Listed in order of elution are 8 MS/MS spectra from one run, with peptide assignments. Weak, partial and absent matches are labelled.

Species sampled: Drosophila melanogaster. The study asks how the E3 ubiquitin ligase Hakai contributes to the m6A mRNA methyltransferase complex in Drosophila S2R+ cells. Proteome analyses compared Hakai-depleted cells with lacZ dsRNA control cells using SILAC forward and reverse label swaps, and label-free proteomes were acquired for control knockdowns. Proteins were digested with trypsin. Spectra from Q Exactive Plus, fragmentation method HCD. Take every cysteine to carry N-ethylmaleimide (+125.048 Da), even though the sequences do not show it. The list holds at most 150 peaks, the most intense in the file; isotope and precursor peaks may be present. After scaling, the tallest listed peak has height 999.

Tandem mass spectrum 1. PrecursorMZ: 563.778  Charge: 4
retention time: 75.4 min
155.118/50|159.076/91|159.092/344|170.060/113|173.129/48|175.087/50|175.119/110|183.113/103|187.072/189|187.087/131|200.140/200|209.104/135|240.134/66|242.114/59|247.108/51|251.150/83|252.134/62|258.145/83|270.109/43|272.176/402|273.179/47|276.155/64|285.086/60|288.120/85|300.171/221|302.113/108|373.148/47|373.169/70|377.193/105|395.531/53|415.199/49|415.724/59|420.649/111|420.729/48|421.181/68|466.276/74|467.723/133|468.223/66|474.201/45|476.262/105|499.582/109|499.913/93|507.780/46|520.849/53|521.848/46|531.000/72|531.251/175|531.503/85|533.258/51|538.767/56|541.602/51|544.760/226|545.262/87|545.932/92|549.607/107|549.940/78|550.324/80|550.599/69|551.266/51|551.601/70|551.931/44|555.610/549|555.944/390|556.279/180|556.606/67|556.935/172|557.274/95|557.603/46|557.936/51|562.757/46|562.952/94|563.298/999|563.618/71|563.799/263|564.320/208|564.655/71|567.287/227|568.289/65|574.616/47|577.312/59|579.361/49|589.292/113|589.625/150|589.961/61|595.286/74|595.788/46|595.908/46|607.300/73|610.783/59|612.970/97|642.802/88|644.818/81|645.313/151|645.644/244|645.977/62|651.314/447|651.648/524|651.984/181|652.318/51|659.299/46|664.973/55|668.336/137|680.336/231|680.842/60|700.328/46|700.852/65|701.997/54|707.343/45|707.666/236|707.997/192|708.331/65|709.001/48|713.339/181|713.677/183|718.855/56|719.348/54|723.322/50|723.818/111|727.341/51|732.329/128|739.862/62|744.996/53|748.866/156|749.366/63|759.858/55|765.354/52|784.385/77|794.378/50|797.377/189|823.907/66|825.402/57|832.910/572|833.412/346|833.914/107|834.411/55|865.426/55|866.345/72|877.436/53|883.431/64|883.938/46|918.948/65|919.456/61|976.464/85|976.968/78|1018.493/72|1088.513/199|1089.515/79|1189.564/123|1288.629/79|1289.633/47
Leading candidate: IWDATPAHAVTPGHETPGHEK isolated at M+1 (99%)
Fragment ions:
159.076,int DA-CO
159.092,imm. W
187.072,int DA
209.104,int AH
258.145,y2-H2O+
270.109,int DAT-H2O
272.176,a2+
273.179,a2+ 13C
276.155,y2+
288.120,int DAT
300.171,b2+
302.113,int WD
373.148,int WDA
377.193,int PAHA
415.199,b3+
421.181,int PGHE
467.723,y8++
468.223,y8++ 13C
474.201,int WDAT
476.262,int PAHAV
499.582,y14+++
499.913,y14+++ 13C
544.760,y10++
545.262,y10++ 13C
555.610,y16+++
555.944,y16+++ 13C
556.279,y16+++ 13C2
567.287,y5+
568.289,y5+ 13C
577.312,int PAHAVT
589.292,y17+++
589.625,y17+++ 13C
589.961,y17+++ 13C2
595.286,y11++
595.788,y11++ 13C
612.970,y18+++
644.818,y12++
651.314,y19+++
651.648,y19+++ 13C
651.984,y19+++ 13C2
652.318,y19+++ 13C3
668.336,y6+
680.336,y13++
680.842,y13++ 13C
713.339,y20+++
713.677,y20+++ 13C
718.855,b14-H2O++
739.862,y14-H2O++
748.866,y14++
749.366,y14++ 13C
784.385,y15++
797.377,y7+
823.907,y16-H2O++
832.910,y16++
833.412,y16++ 13C
833.914,y16++ 13C2
834.411,y16++ 13C3
883.431,y17++
883.938,y17++ 13C
918.948,y18++
919.456,y18++ 13C
976.464,y19++
976.968,y19++ 13C
1088.513,y10+
1089.515,y10+ 13C
1189.564,y11+
1288.629,y12+
1289.633,y12+ 13C

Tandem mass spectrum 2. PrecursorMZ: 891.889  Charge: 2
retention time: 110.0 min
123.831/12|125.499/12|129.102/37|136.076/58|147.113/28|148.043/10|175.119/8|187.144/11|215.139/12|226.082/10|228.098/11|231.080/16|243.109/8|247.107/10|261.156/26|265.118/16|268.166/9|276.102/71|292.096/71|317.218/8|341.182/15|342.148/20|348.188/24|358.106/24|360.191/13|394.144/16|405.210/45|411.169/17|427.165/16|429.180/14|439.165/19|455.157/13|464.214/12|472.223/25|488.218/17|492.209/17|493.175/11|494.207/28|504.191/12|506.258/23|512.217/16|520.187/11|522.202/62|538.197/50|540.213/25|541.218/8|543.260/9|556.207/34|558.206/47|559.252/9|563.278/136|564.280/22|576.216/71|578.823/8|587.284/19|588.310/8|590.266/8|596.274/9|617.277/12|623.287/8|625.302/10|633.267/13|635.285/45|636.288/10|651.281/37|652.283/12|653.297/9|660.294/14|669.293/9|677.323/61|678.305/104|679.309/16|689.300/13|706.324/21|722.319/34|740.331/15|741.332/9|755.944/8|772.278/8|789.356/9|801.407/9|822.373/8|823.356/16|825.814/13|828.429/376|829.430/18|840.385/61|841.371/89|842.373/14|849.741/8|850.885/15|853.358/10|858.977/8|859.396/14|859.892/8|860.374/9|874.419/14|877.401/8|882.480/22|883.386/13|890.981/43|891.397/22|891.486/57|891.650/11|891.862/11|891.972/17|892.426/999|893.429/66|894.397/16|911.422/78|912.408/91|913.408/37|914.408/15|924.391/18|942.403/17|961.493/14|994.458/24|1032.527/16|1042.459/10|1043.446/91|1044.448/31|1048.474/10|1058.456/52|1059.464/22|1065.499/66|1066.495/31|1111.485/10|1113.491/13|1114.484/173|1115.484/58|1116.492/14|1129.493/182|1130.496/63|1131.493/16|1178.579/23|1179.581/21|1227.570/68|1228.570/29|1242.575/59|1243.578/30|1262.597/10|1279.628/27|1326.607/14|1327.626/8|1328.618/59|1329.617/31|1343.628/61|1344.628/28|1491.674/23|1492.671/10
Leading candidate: SGM[+15.9949]YTIAMAYN[+0.9840]GTGSNK (98%)
Fragment ions:
129.102,y1-H2O+
136.076,imm. Y
147.113,y1+
228.098,b3-CH4SO+
261.156,y2+
292.096,b3+
348.188,y3+
405.210,y4+
427.165,a4+
455.157,b4+
492.209,b5-CH4SO+
506.258,y5+
538.197,b5-H2O+
556.207,b5+
563.278,y6+
564.280,y6+ 13C
651.281,b6-H2O+
652.283,b6-H2O+ 13C
660.294,y7-H2O+
669.293,b6+
678.305,y7+
679.309,y7+ 13C
722.319,b7-H2O+
740.331,b7+
741.332,b7+ 13C
823.356,y8-H2O+
841.371,y8+
842.373,y8+ 13C
853.358,b8-H2O+
859.892,prec-CH4SO++
894.397,y9-H2O+
912.408,y9+
913.408,y9+ 13C
914.408,a9+
924.391,b9-H2O+
942.403,b9+
1043.446,y10+
1044.448,y10+ 13C
1114.484,y11+
1115.484,y11+ 13C
1116.492,y11+ 13C2
1227.570,y12+
1228.570,y12+ 13C
1328.618,y13+
1329.617,y13+ 13C
1491.674,y14+
1492.671,y14+ 13C

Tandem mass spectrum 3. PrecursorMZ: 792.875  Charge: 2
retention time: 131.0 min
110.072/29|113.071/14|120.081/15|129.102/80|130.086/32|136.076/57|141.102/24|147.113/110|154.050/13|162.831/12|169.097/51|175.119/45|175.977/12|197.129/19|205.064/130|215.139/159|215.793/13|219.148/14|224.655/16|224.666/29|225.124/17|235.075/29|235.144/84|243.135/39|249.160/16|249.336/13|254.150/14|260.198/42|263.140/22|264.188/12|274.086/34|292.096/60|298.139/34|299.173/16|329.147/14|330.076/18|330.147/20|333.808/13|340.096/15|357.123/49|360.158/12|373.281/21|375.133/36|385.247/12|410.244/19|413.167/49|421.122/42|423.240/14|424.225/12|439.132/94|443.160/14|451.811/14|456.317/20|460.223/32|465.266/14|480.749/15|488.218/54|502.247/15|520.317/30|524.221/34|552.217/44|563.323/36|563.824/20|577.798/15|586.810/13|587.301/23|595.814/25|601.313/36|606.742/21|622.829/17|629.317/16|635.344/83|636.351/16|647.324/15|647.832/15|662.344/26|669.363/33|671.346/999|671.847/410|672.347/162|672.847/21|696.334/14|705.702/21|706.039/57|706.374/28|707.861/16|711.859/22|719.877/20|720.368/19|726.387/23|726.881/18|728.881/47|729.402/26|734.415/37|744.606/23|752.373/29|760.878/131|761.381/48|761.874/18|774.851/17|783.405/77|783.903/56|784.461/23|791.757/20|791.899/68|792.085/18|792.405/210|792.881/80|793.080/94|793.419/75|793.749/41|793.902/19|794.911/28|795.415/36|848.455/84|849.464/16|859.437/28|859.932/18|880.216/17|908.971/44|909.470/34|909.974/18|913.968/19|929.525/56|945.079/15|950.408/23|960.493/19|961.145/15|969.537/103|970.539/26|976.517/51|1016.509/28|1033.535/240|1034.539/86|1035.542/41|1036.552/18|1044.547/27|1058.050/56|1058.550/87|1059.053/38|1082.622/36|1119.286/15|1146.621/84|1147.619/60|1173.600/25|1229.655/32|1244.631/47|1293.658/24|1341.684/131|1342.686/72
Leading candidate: MGSM[+31.9898]LGQNVDM[+15.9949]LLK (65%) / M[+31.9898]GSMLGQNVDM[+15.9949]LLK (25%)
These differ only in where the modification sits.
Fragment ions (top candidate):
129.102,y1-H2O+
130.086,y1-NH3+
147.113,y1+
260.198,y2+
299.173,int LGQ
329.147,int NVD
373.281,y3+
421.122,b4-H2O+
439.132,b4+
456.317,y4-CH4SO+
520.317,y4+
524.221,a5+
552.217,b5+
635.344,y5+
636.351,y5+ 13C
734.415,y6+
760.878,prec-CH4SO++
761.381,prec-CH4SO++ 13C
784.461,y7-CH4SO+
792.881,prec++
848.455,y7+
849.464,y7+ 13C
950.408,b9+
969.537,y9-CH4SO+
970.539,y9-CH4SO+ 13C
976.517,y8+
1016.509,y9-NH3+
1033.535,y9+
1034.539,y9+ 13C
1035.542,y9+ 13C2
1036.552,y9+ 13C3
1082.622,y10-CH4SO+
1146.621,y10+
1147.619,y10+ 13C

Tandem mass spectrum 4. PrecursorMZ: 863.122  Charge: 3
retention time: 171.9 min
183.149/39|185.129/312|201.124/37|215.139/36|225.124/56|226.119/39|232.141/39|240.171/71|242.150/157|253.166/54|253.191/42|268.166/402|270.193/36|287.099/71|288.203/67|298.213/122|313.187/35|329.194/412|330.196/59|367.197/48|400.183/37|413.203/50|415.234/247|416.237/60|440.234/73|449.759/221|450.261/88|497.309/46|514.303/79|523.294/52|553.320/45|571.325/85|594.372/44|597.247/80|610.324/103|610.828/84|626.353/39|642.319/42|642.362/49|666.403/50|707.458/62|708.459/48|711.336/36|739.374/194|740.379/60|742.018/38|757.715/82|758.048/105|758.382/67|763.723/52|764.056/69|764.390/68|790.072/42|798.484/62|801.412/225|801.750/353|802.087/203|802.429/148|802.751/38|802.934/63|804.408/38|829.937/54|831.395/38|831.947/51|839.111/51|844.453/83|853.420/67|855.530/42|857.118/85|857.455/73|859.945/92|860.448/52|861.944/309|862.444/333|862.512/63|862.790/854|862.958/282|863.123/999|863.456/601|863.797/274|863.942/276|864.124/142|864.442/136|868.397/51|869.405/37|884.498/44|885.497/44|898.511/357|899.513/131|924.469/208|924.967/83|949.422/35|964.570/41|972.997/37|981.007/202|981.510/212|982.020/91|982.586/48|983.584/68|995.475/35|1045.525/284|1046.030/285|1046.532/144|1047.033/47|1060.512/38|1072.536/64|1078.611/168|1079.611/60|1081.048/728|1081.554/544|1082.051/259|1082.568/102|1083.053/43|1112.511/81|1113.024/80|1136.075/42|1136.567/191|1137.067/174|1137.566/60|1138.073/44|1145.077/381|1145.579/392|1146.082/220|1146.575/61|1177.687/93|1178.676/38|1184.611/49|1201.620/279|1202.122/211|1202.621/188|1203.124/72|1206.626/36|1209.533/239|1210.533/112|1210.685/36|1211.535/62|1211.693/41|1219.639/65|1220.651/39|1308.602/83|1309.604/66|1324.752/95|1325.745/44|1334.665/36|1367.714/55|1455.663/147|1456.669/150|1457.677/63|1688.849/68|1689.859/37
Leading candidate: ALLQAEIEDRLDSSFPQQKLER isolated at M+1 (99%)
Fragment ions:
185.129,b2+
226.119,int PQ
242.150,int LQ
270.193,int RL
298.213,b3+
313.187,int LQA
449.759,y7++
450.261,y7++ 13C
497.309,b5+
523.294,y8++
610.324,y10++
610.828,y10++ 13C
626.353,b6+
763.723,y19+++
764.056,y19+++ 13C
764.390,y19+++ 13C2
801.412,y20+++
801.750,y20+++ 13C
802.087,y20+++ 13C2
802.429,y20+++ 13C3
839.111,y21+++
857.118,prec-NH3+++
857.455,prec-NH3+++ 13C
859.945,y14++
860.448,y14++ 13C
862.790,prec+++
863.123,prec+++ 13C
863.456,prec+++ 13C2
863.797,prec+++ 13C3
898.511,y7+
899.513,y7+ 13C
924.469,y15++
924.967,y15++ 13C
981.007,y16++
981.510,y16++ 13C
982.020,y16++ 13C2
1045.525,y17++
1046.030,y17++ 13C
1046.532,y17++ 13C2
1047.033,y17++ 13C3
1072.536,y18-NH3++
1081.048,y18++
1081.554,y18++ 13C
1082.051,y18++ 13C2
1136.075,y19-H2O++
1136.567,y19-NH3++
1137.067,y19-NH3++ 13C
1137.566,y19-NH3++ 13C2
1138.073,y19-NH3++ 13C3
1145.077,y19++
1145.579,y19++ 13C
1146.082,y19++ 13C2
1146.575,y19++ 13C3
1201.620,y20++
1202.122,y20++ 13C
1202.621,y20++ 13C2
1203.124,y20++ 13C3
1206.626,b21++
1219.639,y10+
1220.651,y10+ 13C
1334.665,y11+
1367.714,b12+
1688.849,b15+
1689.859,b15+ 13C

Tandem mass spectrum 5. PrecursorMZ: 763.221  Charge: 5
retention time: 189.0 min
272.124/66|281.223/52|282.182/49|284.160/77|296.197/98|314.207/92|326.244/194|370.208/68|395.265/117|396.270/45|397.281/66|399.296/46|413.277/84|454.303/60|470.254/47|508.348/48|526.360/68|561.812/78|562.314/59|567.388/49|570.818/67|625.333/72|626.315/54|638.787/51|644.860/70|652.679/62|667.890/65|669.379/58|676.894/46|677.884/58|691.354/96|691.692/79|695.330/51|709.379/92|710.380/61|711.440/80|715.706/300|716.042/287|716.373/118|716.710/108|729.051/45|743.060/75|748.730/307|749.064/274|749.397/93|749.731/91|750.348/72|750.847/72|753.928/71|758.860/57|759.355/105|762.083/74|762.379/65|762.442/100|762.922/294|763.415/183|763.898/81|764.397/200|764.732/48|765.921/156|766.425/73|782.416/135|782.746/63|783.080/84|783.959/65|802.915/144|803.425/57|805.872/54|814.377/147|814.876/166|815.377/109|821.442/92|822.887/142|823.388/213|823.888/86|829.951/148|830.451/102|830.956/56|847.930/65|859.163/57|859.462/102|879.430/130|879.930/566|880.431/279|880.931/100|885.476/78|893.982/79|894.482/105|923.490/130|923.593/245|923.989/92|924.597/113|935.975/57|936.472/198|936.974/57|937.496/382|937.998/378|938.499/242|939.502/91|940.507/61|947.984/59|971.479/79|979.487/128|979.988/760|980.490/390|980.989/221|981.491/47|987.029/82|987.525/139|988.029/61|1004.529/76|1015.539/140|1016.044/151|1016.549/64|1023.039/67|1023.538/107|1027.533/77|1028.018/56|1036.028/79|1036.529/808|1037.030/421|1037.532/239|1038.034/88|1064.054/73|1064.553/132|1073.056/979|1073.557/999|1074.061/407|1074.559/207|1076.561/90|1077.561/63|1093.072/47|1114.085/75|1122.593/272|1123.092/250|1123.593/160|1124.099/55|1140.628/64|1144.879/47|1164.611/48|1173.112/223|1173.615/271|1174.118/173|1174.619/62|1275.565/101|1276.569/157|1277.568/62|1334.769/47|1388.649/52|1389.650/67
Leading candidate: IVIAGLEKVPSSASITVN[+0.9840]GVSQQLEVLHHDNTVVVR isolated at M+2 (90%)
Fragment ions:
272.124,int PSS
284.160,int VPS
296.197,int ITV-H2O
314.207,int ITV
326.244,b3+
370.208,int QQL
397.281,b4+
454.303,b5+
470.254,y8++
567.388,b6+
625.333,y16+++
644.860,y11++
667.890,b14-H2O++
676.894,b14++
709.379,y12++
715.706,y19+++
716.042,y19+++ 13C
716.373,y19+++ 13C2
716.710,y19+++ 13C3
748.730,y20+++
749.064,y20+++ 13C
749.397,y20+++ 13C2
749.731,y20+++ 13C3
765.921,y13++
766.425,y13++ 13C
782.416,y21+++
782.746,y21+++ 13C
783.080,y21+++ 13C2
783.959,b16++
821.442,y14-NH3++
829.951,y14++
830.451,y14++ 13C
830.956,y14++ 13C2
885.476,y15-NH3++
893.982,y15++
894.482,y15++ 13C
923.593,b9+
924.597,b9+ 13C
937.496,y16++
937.998,y16++ 13C
938.499,y16++ 13C2
987.029,y17++
987.525,y17++ 13C
988.029,y17++ 13C2
1015.539,y18++
1016.044,y18++ 13C
1016.549,y18++ 13C2
1064.054,y19-H2O++
1064.553,y19-H2O++ 13C
1073.056,y19++
1073.557,y19++ 13C
1074.061,y19++ 13C2
1074.559,y19++ 13C3
1076.561,y9+
1077.561,y9+ 13C
1114.085,y20-NH3++
1122.593,y20++
1123.092,y20++ 13C
1123.593,y20++ 13C2
1124.099,y20++ 13C3
1140.628,b23++
1164.611,y21-NH3++
1173.112,y21++
1173.615,y21++ 13C
1174.118,y21++ 13C2
1174.619,y21++ 13C3
1334.769,b14-H2O+

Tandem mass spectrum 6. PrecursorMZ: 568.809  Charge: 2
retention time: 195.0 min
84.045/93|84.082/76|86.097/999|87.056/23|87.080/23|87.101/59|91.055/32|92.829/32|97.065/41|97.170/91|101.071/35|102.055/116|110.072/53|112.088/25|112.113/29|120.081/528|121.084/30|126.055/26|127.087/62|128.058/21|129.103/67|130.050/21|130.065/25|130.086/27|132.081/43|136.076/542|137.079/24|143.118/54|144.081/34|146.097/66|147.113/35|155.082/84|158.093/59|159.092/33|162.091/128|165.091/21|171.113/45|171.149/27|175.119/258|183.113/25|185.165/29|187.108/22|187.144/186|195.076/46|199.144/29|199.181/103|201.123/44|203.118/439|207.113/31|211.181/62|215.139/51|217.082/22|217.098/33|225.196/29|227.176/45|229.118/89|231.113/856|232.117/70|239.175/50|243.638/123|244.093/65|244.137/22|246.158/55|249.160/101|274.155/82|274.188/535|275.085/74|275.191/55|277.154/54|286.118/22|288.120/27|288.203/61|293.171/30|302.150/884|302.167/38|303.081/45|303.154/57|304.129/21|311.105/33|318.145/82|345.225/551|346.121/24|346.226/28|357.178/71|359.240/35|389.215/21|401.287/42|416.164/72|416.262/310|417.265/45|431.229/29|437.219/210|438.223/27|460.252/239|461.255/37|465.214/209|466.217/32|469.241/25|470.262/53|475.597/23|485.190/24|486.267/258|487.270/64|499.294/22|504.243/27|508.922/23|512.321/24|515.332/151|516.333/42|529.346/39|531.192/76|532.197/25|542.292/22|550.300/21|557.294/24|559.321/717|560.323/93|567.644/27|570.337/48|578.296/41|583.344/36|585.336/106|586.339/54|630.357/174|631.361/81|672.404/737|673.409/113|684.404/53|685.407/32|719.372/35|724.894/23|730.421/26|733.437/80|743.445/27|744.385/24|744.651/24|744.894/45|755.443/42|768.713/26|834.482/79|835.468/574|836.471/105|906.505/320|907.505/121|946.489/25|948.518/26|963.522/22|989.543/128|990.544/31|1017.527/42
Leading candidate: [+26.0157]-FGAYIVDGLR (55%)
Fragment ions:
86.097,imm. L/I
87.101,imm. L/I 13C
112.088,imm. R-NH3
120.081,imm. F
121.084,imm. F 13C
136.076,imm. Y
137.079,imm. Y 13C
143.118,int GL-CO
146.097,a1+
158.093,y1-NH3+
171.113,int GL
175.119,y1+
203.118,a2+
231.113,b2+
232.117,b2+ 13C
249.160,int YI-CO
274.155,a3+
277.154,int YI
288.203,y2+
302.150,b3+
303.154,b3+ 13C
345.225,y3+
346.226,y3+ 13C
437.219,a4+
438.223,a4+ 13C
460.252,y4+
461.255,y4+ 13C
465.214,b4+
466.217,b4+ 13C
542.292,y5-NH3+
550.300,a5+
559.321,y5+
560.323,y5+ 13C
578.296,b5+
672.404,y6+
673.409,y6+ 13C
835.468,y7+
836.471,y7+ 13C
906.505,y8+
907.505,y8+ 13C
963.522,y9+

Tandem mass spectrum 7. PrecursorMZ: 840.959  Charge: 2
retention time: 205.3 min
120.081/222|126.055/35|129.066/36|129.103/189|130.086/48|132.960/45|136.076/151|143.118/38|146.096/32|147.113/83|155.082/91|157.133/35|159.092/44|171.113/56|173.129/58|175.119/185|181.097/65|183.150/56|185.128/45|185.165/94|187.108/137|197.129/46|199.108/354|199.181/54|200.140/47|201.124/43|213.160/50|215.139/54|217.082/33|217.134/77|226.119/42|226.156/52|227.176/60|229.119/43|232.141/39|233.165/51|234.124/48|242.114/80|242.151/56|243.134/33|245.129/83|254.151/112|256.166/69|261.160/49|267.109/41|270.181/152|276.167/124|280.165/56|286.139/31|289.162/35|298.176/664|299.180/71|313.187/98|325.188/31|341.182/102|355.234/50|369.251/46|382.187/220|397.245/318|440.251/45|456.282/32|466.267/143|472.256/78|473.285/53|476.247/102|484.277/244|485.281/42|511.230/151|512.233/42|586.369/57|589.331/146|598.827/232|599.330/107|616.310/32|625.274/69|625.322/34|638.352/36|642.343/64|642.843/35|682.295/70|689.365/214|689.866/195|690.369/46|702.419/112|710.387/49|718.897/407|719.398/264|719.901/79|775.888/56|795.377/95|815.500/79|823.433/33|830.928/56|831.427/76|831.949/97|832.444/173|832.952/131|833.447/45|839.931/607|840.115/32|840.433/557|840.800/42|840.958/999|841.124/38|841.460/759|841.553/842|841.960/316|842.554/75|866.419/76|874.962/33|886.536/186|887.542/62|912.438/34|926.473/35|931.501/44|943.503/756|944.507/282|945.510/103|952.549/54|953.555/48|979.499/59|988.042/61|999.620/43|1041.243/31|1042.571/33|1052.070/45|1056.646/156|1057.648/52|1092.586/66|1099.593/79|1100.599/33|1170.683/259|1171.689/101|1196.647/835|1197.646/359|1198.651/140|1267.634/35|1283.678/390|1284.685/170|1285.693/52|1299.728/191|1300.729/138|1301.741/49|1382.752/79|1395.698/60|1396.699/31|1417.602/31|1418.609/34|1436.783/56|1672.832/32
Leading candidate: [+26.0157]-FAHENGIALIIAETR (70%)
Fragment ions:
120.081,imm. F
146.096,a1+
175.119,y1+
217.134,a2+
242.151,int GIA
245.129,b2+
276.167,y2+
355.234,int GIAL
382.187,b3+
476.247,y4+
511.230,b4+
512.233,b4+ 13C
589.331,y5+
625.274,b5+
682.295,b6+
702.419,y6+
710.387,y13-NH3++
718.897,y13++
719.398,y13++ 13C
719.901,y13++ 13C2
795.377,b7+
815.500,y7+
831.949,prec-H2O++
832.444,prec-NH3++
832.952,prec-NH3++ 13C
833.447,prec-NH3++ 13C2
840.958,prec++
841.460,prec++ 13C
841.960,prec++ 13C2
866.419,b8+
886.536,y8+
887.542,y8+ 13C
979.499,b9+
999.620,y9+
1056.646,y10+
1057.648,y10+ 13C
1092.586,b10+
1170.683,y11+
1171.689,y11+ 13C
1299.728,y12+
1300.729,y12+ 13C
1301.741,y12+ 13C2
1436.783,y13+

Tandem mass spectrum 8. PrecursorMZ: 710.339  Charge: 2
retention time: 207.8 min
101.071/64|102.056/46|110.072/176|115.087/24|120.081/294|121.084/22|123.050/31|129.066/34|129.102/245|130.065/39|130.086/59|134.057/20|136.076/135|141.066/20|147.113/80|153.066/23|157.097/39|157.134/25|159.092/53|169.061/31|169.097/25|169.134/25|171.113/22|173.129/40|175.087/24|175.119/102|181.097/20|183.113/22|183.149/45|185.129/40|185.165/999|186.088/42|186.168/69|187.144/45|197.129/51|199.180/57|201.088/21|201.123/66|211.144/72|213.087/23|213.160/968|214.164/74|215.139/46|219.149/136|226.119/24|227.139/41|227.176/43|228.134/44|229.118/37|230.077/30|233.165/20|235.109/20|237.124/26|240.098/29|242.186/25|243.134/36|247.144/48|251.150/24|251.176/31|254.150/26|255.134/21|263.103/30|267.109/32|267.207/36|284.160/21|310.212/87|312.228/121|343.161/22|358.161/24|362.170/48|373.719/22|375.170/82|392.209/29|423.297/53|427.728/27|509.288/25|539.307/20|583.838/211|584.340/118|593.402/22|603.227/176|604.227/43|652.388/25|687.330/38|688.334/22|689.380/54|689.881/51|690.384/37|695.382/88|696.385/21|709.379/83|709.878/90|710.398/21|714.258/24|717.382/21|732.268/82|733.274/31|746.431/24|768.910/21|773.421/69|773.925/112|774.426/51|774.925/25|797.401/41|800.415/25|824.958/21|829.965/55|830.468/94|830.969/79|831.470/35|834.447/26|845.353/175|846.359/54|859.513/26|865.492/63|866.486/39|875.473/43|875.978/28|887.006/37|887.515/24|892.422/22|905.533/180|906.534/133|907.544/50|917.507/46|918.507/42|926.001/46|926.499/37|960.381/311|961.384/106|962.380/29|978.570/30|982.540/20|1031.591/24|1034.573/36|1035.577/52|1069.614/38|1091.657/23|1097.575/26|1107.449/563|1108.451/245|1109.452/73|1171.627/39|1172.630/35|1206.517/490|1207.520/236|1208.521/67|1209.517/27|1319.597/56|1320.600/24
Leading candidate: VLVFDLECCK isolated at M+1 (99%)
Fragment ions:
102.056,imm. E
120.081,imm. F
121.084,imm. F 13C
129.102,y1-H2O+
130.086,y1-NH3+
147.113,y1+
185.165,a2+
186.168,a2+ 13C
201.123,int DL-CO
213.160,b2+
214.164,b2+ 13C
215.139,int LE-CO
219.149,int VF-CO
229.118,int DL
235.109,int FD-CO
243.134,int LE
247.144,int VF
263.103,int FD
312.228,b3+
358.161,int DLE
362.170,int VFD
375.170,y2+
603.227,y3+
604.227,y3+ 13C
714.258,y4-H2O+
732.268,y4+
733.274,y4+ 13C
845.353,y5+
846.359,y5+ 13C
960.381,y6+
961.384,y6+ 13C
962.380,y6+ 13C2
1107.449,y7+
1108.451,y7+ 13C
1109.452,y7+ 13C2
1206.517,y8+
1207.520,y8+ 13C
1208.521,y8+ 13C2
1209.517,y8+ 13C3
1319.597,y9+
1320.600,y9+ 13C